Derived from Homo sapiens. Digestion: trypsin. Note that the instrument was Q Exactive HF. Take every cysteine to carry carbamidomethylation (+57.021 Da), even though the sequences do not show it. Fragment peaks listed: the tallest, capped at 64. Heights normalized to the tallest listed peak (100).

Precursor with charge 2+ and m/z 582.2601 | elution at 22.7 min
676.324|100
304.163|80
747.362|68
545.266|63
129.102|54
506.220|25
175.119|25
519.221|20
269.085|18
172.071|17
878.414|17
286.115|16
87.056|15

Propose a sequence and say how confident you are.
NGNMAGISDQ(+0.98)R
Estimated confidence: 99%

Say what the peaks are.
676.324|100 [y6]
304.163|80 [y2]
747.362|68 [y7]
545.266|63 [?]
129.102|54 [?]
506.220|25 [y4]
175.119|25 [y1]
519.221|20 [?]
269.085|18 [b3-NH3]
172.071|17 [b2]
878.414|17 [y8]
286.115|16 [b3]
87.056|15 [a1]

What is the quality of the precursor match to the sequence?
Calc. m/z 582.2591, error +1.7 ppm.

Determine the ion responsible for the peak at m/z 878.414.
The peak at m/z 878.414 belongs to y8, i.e. the last 8 residues (MAGISDQR), charge 1+.

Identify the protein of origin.
Heparin cofactor 2 (SERPIND1, P05546), residues 421 to 431.

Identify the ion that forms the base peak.
The peak at m/z 676.324 is the ion y6, which here means the last 6 residues (GISDQR), charge 1+.